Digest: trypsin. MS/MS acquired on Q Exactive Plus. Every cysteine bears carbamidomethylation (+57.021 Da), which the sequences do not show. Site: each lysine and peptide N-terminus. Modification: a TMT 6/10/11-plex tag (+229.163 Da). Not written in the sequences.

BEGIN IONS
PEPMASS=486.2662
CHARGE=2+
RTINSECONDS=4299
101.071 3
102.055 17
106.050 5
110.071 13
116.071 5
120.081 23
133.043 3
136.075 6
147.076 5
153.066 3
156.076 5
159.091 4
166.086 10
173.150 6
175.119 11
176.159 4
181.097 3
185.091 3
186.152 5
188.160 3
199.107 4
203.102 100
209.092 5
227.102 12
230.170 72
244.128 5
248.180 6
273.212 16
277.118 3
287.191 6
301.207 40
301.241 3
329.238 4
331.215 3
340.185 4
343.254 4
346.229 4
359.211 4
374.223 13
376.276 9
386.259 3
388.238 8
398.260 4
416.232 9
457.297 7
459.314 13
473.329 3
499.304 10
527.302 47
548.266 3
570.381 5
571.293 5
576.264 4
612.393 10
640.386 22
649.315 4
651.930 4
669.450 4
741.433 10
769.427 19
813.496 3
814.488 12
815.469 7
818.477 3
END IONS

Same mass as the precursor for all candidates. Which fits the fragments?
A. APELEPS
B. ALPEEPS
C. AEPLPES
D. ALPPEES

Answer: A

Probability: 98%
Identified fragments: 102.06 -> immonium E, 106.05 -> y1, 185.09 -> y2-H2O, 203.10 -> y2, 230.17 -> whole tag, 273.21 -> a1, 301.21 -> b1, 340.19 -> int. PEL, 398.26 -> b2, 499.30 -> a3, 527.30 -> b3, 612.39 -> a4, 640.39 -> b4, 741.43 -> a5, 769.43 -> b5